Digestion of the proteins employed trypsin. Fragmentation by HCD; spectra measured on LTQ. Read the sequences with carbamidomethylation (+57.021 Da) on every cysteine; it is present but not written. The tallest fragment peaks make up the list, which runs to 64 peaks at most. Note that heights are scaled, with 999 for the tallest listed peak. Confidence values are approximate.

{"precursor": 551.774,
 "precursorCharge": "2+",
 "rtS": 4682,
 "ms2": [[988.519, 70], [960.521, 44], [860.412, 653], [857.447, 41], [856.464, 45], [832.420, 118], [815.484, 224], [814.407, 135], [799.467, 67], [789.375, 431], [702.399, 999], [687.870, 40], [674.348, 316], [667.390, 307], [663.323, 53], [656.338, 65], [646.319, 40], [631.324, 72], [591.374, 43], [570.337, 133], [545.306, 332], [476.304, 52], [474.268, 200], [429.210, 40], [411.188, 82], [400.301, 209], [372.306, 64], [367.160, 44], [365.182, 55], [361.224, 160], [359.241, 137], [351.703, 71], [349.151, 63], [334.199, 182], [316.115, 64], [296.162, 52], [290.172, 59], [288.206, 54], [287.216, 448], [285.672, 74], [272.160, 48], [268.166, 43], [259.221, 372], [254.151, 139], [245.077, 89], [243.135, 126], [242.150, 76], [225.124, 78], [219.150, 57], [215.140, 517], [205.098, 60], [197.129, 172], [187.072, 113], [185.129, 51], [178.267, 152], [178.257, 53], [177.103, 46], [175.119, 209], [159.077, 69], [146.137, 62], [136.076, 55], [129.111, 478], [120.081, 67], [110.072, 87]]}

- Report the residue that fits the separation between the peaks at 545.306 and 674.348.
  The difference is 129.042, which corresponds to glutamate (E), residue mass 129.043.

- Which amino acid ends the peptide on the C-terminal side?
  The residue is arginine (R).

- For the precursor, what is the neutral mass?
  By the relation M = (m/z − 1.00728) × 2, M is 1101.533 Da.

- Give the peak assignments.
  175.119 = y1 | 288.206 = y2 | 359.241 = y3 | 474.268 = y4 | 545.306 = y5 | 674.348 = y6 | 789.375 = y7 | 860.412 = y8 | 243.135 = b2 | 656.338 = y6-H2O | 225.124 = b2-H2O | 296.162 = b3-H2O | 411.188 = b4-H2O | 215.140 = a2 | 316.115 = int ADE

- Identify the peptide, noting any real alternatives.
  ELADEADALR 0.99

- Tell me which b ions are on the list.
  b2.

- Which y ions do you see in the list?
  y1, y2, y3, y4, y5, y6, y7 and y8.